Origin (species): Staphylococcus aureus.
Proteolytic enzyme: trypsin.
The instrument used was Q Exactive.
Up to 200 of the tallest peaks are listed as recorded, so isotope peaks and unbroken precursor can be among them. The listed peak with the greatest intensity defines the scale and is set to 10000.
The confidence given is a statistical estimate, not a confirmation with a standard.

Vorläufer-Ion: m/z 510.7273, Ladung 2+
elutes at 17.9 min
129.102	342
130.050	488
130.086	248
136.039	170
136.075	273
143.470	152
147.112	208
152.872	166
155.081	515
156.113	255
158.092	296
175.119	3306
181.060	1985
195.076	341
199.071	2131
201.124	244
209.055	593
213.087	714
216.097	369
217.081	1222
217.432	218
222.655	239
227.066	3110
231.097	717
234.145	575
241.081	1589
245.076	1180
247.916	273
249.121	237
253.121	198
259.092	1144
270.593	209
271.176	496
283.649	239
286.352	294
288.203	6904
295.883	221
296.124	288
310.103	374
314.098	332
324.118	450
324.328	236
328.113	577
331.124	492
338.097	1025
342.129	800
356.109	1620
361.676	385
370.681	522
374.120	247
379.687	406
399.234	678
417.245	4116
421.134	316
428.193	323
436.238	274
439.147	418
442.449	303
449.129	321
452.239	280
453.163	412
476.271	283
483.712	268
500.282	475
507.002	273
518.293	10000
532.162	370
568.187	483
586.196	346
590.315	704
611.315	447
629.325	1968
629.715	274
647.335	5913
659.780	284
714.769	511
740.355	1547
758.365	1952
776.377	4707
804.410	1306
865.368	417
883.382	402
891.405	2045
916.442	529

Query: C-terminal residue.
Arginine (R).

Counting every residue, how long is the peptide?
Length: 8 residues.

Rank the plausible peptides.
EDEETEIR, 0.99

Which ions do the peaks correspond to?
  175.119 y1
  288.203 y2
  417.245 y3
  518.293 y4
  647.335 y5
  776.377 y6
  891.405 y7
  245.076 b2
  374.120 b3
  158.092 y1-NH3
  271.176 y2-NH3
  399.234 y3-H2O
  500.282 y4-H2O
  629.325 y5-H2O
  758.365 y6-H2O
  379.687 y6-H2O++
  227.066 b2-H2O
  356.109 b3-H2O
  586.196 b5-H2O
  217.081 a2
  213.087 ET-H2O internal
  231.097 ET internal
  241.081 EE-H2O internal
  259.092 EE internal
Likely co-fragmented peptide: SQDVNELSK, charge 2, m/z 510.25; its peaks: y1 147.112, b2 216.097, y2 234.145, b3 331.124, y4 476.271, y5 590.315, y7 804.410